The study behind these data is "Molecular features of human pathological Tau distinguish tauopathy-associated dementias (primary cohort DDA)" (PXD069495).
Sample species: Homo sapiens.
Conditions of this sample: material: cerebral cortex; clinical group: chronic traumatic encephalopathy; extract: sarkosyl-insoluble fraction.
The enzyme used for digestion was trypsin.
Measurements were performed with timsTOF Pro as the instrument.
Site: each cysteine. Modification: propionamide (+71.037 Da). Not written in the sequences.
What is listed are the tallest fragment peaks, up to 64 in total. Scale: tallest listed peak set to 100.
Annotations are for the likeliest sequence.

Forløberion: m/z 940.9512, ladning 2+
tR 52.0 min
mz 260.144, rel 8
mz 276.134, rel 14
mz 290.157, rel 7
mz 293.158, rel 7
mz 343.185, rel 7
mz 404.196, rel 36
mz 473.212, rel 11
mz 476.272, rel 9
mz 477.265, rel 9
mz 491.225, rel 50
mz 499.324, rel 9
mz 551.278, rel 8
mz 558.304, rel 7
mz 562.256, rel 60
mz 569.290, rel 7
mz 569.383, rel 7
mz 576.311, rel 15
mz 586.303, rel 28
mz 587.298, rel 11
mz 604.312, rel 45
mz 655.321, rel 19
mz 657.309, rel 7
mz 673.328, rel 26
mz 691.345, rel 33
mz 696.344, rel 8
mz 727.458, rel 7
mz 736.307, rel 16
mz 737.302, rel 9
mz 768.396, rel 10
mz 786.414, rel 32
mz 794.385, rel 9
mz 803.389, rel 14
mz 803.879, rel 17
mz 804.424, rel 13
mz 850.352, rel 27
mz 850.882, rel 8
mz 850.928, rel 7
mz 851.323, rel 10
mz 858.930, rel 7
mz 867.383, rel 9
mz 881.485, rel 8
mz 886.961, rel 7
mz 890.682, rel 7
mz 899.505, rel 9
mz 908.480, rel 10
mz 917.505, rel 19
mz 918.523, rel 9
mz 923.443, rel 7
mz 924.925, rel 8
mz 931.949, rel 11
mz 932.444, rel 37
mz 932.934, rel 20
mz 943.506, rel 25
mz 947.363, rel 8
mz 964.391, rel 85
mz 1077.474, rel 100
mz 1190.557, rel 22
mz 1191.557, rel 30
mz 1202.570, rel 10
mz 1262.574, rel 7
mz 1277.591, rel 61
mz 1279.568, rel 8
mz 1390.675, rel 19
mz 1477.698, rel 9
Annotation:
* 562.256 = y5
* 736.307 = y6
* 850.352 = y7
* 964.391 = y8
* 1077.474 = y9
* 1190.557 = y10
* 1277.591 = y11
* 1477.698 = y13
* 803.389 = y14++
* 276.134 = b2
* 404.196 = b3
* 491.225 = b4
* 604.312 = b5
* 691.345 = b6
* 804.424 = b7
* 917.505 = b8
* 1390.675 = b12
* 947.363 = y8-NH3
* 794.385 = y14-H2O++
* 473.212 = b4-H2O
* 586.303 = b5-H2O
* 673.328 = b6-H2O
* 786.414 = b7-H2O
* 899.505 = b8-H2O
* 576.311 = a5
* 931.949 = parent-H2O++
* 932.444 = parent-NH3++
* 1191.557 = y10 isotope
Call: FQQSLSIINNCANSDR - 99%
Mods: only the fixed ones
Molecular formula: C77H125N25O28S
Error: +1.7 ppm
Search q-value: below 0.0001
Protein: Dedicator of cytokinesis protein 9 (DOCK9, Q9BZ29)
Protein's organism: Homo sapiens
Order not shown by the fragments: F1-Q2, N13-R16